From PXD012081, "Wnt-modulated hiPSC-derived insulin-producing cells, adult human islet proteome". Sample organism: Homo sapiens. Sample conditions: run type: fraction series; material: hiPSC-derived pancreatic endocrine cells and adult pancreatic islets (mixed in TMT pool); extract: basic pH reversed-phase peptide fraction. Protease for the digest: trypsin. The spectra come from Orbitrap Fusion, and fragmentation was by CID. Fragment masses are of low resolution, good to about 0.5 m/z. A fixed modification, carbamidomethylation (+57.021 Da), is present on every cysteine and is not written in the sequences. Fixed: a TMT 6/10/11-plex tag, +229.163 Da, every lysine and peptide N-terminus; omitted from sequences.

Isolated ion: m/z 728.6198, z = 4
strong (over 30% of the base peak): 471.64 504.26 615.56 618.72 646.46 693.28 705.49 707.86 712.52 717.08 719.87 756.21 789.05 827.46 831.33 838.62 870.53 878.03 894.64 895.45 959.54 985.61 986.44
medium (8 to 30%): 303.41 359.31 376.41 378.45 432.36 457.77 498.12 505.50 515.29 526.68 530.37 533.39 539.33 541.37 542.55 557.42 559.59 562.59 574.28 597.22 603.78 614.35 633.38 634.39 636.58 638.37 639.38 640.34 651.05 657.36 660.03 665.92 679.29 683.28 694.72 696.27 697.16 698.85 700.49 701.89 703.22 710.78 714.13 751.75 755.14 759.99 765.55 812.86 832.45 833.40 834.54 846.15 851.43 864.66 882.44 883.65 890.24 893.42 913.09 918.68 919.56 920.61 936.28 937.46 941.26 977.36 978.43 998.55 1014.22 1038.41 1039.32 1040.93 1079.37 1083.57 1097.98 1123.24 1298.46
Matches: {"SDTIANYELVYKDGEHGEEQR": 0.99}
Modified residues: only the fixed ones
Monoisotopic mass: 2910.4401 Da
Mass error: +3.4 ppm
Share of listed intensity explained: 29%
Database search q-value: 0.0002
Source protein: Receptor-type tyrosine-protein phosphatase delta (PTPRD, P23468)
Location: 541-561
Taxon: Homo sapiens
Measured neutral mass: 2910.450 Da
Fragment ions: b4 646.46, y6 755.14, y17+++ 756.21, y11++ 789.05, y19+++ or b18+++ 827.46, b6 831.33, b6 13C 832.45, y12++ 838.62, b19+++ 870.53, y13++ 895.45, y8 941.26, y14++ 959.54, b13++ 986.44, y9-NH3 1039.32, y15++ 1040.93, y16++ 1097.98